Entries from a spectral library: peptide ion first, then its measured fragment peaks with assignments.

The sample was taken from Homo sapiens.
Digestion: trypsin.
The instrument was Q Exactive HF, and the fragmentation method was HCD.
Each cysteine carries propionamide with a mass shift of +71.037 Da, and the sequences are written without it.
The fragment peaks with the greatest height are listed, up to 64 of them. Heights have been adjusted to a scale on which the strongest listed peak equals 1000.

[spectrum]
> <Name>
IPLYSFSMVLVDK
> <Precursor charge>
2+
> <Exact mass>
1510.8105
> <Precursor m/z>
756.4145
Product m/z	Rel. Int.	Annotation
110.071	43
120.081	230	immonium F
129.102	157	y1-H2O
130.087	78	y1-NH3
136.076	140	immonium Y
143.118	41
147.113	149	y1
175.119	102
177.102	143
183.149	806	a2
211.144	1000	b2
219.113	43
226.118	60
247.108	44
249.160	89
262.140	263	y2
318.148	49	int. SMV
324.229	115	b3
334.141	56
361.209	165	y3
374.208	236	int. PLY
404.226	59
435.167	47
443.230	58
459.299	63	a4
461.241	92	y8-NH3++
474.293	203	y4
487.292	49	b4
534.237	73
552.249	64
573.359	94	y5
590.295	40
616.308	185
639.367	58
647.320	64
665.334	71
690.862	42	y12-H2O++
695.336	35	int. PLYSFS
699.870	345	y12++
704.399	70	y6
744.362	73
746.384	47
764.400	34
791.432	204	y7
806.380	54
808.361	35
810.382	46
815.399	137
826.381	61
828.398	58
905.448	67
907.445	41
925.450	104
938.502	238	y8
939.492	102
1007.524	37	y9-H2O
1018.526	36
1020.533	50
1025.533	588	y9
1029.499	50
1038.528	88	b9
1188.598	816	y10
1301.687	356	y11
1398.720	88
Conf.: 99%

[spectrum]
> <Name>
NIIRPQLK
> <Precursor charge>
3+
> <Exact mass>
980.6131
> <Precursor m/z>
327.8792
Product m/z	Rel. Int.	Annotation
69.071	121
70.029	66
70.066	485	immonium P
72.081	139
84.045	82	immonium Q-NH3
84.081	347	immonium K-NH3
85.040	51
86.097	1000	immonium L/I
87.056	142	a1
88.040	63
98.024	29
98.985	46
110.072	113
112.087	46	immonium R-NH3
113.071	35
113.108	40
120.081	129
129.102	393	y1-H2O
130.086	219	y1-NH3
136.076	135
141.102	233
143.117	45
147.113	303	y1
155.118	80
166.086	90
169.103	71
175.119	64
182.154	44
183.113	99
200.139	354	a2
226.119	57	int. PQ
228.133	35	b2
243.158	52	y4++
251.150	38
253.166	125
254.163	37	int. RP
260.197	72	y2
262.141	31
267.116	71
268.139	55
270.193	89	int. IR
279.171	85
283.861	77
284.192	35
285.168	101
293.192	101
316.528	206
321.209	429	y5++
369.239	45	y6-NH3++
371.229	37	y3-NH3
377.751	992	y6++
382.223	40	int. RPQ
382.743	58
389.214	35
405.252	33
434.293	71	y7++
467.310	61
485.309	121	y4
488.309	29
495.305	184	int. IRPQ
502.297	34
580.393	131
608.390	95
641.411	34	y5
Conf.: 99%

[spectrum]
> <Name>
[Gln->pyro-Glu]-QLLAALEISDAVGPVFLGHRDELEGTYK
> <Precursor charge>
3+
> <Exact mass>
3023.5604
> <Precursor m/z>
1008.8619
Product m/z	Rel. Int.	Annotation
215.139	65	int. LE-CO
229.119	66
243.134	85	int. LE
244.092	51
256.165	55	int. LAA
261.160	57	int. FL
270.110	51
310.213	67	a3
314.173	96	int. ALE
338.208	542	b3
357.176	115
381.250	75	a4
385.210	49	int. AALE
409.244	1000	b4
456.248	104
468.248	141	y4
480.283	993	b5
527.356	66
593.367	335	b6
597.283	56	y5
638.344	67
722.411	206	b7
751.433	72
839.402	66
880.956	139	y15++
900.450	69	y16-H2O++
909.464	571	y16++
958.997	239	y17++
994.514	370	y18++
1000.474	64
1052.029	240	y19++
1086.544	66	y20-H2O++
1087.563	64
1095.549	683	y20++
1129.578	81
1136.686	554
1139.560	52
1143.076	53	y21-H2O++
1143.569	95	y21-NH3++
1152.093	605	y21++
1153.075	348
1207.605	200	y22-H2O++
1216.616	530	y22++
1228.647	62
1244.618	52
1245.592	59
1249.777	183
1264.640	82	y23-NH3++
1273.161	332	y23++
1284.621	57
1285.622	69
1287.603	53	y11-NH3
1304.624	102	y11
1308.664	165	y24++
1344.180	62	y25++
1362.875	85
1417.698	70	y12
1449.889	222
1562.972	202
1564.784	81	y13
1662.037	48
1760.897	62	y15
1817.923	185	y16
1818.901	129
Conf.: 99%

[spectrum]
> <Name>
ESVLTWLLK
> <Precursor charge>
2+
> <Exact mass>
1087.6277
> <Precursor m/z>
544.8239
Product m/z	Rel. Int.	Annotation
84.045	90	immonium E-H2O
84.081	86	immonium K-NH3
86.097	1000	immonium L/I
87.056	27
101.072	34
102.055	104	a1
104.053	40
110.072	90
120.081	212
126.055	31
129.102	123	y1-H2O
130.087	60	y1-NH3
136.076	64
143.118	39
147.113	167	y1
159.092	52	immonium W
159.113	29	int. SV-CO
169.134	25
171.076	62
171.113	31
173.128	27
175.119	99
183.150	32
185.165	81	int. VL-CO
187.108	25	int. SV
189.087	64	a2
197.129	31	int. LT-H2O
199.072	105	b2-H2O
199.181	70	int. LL-CO
201.123	47
211.144	25
213.160	38	int. VL
215.139	59	int. LT
217.082	66	b2
227.176	29	int. LL
229.118	28
252.135	38
260.197	145	y2
268.166	38
270.148	28
272.176	26
280.130	36
288.134	59	int. TW
294.181	26
298.141	65	b3-H2O
318.181	25
373.282	77	y3
383.208	40	int. LTW-H2O
401.219	105	int. LTW
431.252	29
494.261	37
512.272	33	b5-H2O
514.308	51
527.296	31
552.328	33
559.361	139	y4
569.342	68
660.409	305	y5
680.339	31
680.858	32
681.351	28
711.419	35
773.493	221	y6
872.560	60	y7
Conf.: 99%

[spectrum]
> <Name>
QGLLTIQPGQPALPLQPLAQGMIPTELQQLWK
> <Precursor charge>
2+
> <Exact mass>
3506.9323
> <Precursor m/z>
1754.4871
Product m/z	Rel. Int.	Annotation
283.140	117	int. QPG
299.171	82	b3
367.235	62
411.198	79	int. QPGQ
412.255	60	b4
451.229	55	int. PGQPA
478.267	194
495.293	131	b5-H2O
496.280	125	b5-NH3
513.305	53	b5
562.262	64
564.312	188	int. PGQPAL
574.335	52	y4
591.351	167
608.380	109	b6-H2O
609.372	68
620.377	81	int. PALPLQ
623.350	52
626.389	61	b6
692.372	91
702.393	57	y5
736.435	158	b7-H2O
737.429	123	b7-NH3
754.446	146	b7
810.435	86
815.478	78	y6
902.510	106
1018.568	88	b10-H2O
1019.566	98	b10-NH3
1036.579	177	b10
1049.583	97
1142.620	862	y9
1255.704	112	y10
1299.743	68	b13-H2O
1300.740	71	b13-H2O isotope
1317.757	117	b13
1330.761	63
1377.754	60	y25++
1378.258	175	y25++ isotope
1443.768	196	y12
1554.806	67	y13-NH3
1571.820	75	y13
1612.896	76
1613.893	90
1642.860	91	y14
1643.864	113	y14 isotope
1656.954	56
1745.958	98	precursor-NH3++
1853.022	398	y16
1854.003	610
1854.974	239
1964.045	65	y17-NH3
1982.071	59
2174.204	52
2175.180	67
2191.205	460	y19
2192.201	1000	y19 isotope
2304.291	53	y20
2305.290	127	y20 isotope
2472.392	219	y22
2473.384	671
2754.524	112	y25
2755.518	495
2866.560	75
Conf.: 99%